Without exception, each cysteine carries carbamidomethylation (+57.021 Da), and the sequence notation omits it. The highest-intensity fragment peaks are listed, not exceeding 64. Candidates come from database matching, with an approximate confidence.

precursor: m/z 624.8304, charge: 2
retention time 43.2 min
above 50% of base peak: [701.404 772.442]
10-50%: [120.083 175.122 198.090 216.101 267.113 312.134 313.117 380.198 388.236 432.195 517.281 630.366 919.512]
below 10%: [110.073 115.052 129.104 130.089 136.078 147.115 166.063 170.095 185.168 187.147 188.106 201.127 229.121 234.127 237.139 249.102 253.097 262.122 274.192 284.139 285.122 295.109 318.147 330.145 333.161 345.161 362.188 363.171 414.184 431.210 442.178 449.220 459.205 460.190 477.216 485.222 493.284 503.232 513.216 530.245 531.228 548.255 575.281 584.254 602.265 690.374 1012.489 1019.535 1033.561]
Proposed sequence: GGTNFAAIENVR
Assignment confidence: 99%
Could also be: none in contention
Formula: C53H85N17O18
Monoisotopic mass: 1247.6258 Da
Matched intensity: 69%
Bond coverage: 10 of 11
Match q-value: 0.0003
Protein match: Isopentenyl-diphosphate delta-isomerase (fni, A0AAW8R5I6)
Residues: 212-223
Neutral mass: 1247.646 Da
Order not shown by the fragments: none
Matched peaks: 175.122 y1, 274.192 y2, 388.236 y3, 517.281 y4, 630.366 y5, 701.404 y6, 772.442 y7, 919.512 y8, 1033.561 y9, 115.052 b2, 216.101 b3, 330.145 b4, 477.216 b5, 548.255 b6, 198.090 b3-H2O, 312.134 b4-H2O, 313.117 b4-NH3, 459.205 b5-H2O, 460.190 b5-NH3, 530.245 b6-H2O, 531.228 b6-NH3, 602.265 b7-NH3, 188.106 a3, 449.220 a5, 234.127 internal-NF-CO, 262.122 internal-NF, 333.161 internal-NFA, 345.161 internal-TNF-H2O, 363.171 internal-TNF, 120.083 immonium F

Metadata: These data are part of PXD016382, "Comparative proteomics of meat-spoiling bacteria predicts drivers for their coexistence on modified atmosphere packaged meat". Sample conditions: material: bacterial cells; medium: meat simulation medium; time: exponential growth phase. For digestion, trypsin was used. MS2 spectra: HCD, acquired on Q Exactive HF-X.